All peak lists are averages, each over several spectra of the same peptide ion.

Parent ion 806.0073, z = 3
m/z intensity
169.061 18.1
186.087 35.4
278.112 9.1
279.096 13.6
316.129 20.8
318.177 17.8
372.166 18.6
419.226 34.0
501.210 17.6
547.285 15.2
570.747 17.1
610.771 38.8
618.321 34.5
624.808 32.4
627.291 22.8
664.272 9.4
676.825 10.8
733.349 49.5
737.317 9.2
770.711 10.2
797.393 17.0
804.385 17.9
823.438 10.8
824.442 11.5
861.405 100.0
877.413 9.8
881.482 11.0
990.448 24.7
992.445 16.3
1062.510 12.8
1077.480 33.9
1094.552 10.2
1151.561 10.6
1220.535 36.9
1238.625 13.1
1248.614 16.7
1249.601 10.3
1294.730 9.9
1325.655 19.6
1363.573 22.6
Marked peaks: 318.177 y3, 419.226 y4, 547.285 y5, 618.321 y6, 733.349 y7, 804.385 y8, 861.405 y9, 990.448 y10, 1077.480 y11, 1363.573 y14, 186.087 b2, 372.166 b3, 501.210 b4, 664.272 b5, 737.317 y15-H2O 2+, 169.061 b2-NH3, 278.112 internal-YN, 316.129 internal-WE
Likeliest peptide: GQWEYNFQGN[Deamidated]NSEGADAQTGNK
Estimated confidence: 50%
Not ruled out: GQWEYNFQGNN[Deamidated]SEGADAQTGNK, probability 40%; GQWEYN[Deamidated]FQGNNSEGADAQTGNK, probability 5%
Protein: Outer membrane porin F (ompF, P02931)
Location: 81-102

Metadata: The sample is from Escherichia coli. Fragmentation: HCD.